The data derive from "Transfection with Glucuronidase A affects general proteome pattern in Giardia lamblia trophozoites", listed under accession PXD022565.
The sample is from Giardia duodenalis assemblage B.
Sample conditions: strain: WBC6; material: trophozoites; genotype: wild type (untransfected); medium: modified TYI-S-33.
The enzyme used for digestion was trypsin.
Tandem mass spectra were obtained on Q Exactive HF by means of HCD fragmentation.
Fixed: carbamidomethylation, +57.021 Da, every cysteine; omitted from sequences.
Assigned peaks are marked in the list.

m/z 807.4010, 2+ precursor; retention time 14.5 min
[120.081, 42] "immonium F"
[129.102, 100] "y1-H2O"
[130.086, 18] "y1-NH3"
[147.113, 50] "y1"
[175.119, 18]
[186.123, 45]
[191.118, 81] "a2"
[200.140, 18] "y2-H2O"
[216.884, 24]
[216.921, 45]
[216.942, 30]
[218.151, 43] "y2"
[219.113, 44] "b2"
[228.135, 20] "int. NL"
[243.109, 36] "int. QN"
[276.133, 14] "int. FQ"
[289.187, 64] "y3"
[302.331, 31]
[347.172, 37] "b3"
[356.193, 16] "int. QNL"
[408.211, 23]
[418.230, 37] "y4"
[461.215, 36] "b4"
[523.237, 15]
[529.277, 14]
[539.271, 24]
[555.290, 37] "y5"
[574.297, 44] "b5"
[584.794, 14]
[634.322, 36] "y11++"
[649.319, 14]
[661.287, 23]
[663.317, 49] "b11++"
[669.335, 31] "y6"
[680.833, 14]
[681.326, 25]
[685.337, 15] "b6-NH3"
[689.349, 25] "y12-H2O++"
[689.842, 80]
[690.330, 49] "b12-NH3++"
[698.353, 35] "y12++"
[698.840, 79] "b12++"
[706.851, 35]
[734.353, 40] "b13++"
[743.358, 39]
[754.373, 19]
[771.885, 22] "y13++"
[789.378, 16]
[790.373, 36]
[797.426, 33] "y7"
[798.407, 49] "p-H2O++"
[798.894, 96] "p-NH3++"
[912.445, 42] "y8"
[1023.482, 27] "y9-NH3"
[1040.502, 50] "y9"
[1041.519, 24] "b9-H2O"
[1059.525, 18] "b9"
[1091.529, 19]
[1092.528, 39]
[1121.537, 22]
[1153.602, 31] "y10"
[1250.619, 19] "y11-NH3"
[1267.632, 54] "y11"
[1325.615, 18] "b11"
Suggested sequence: AFQNLQDKNHEAAK
Probability correct: 90%
Formula: C69H108N22O23; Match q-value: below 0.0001; Protein match: Uncharacterized protein (QR46_2364, A0A132NUD8); Protein positions: 191-204; Organism: Giardia duodenalis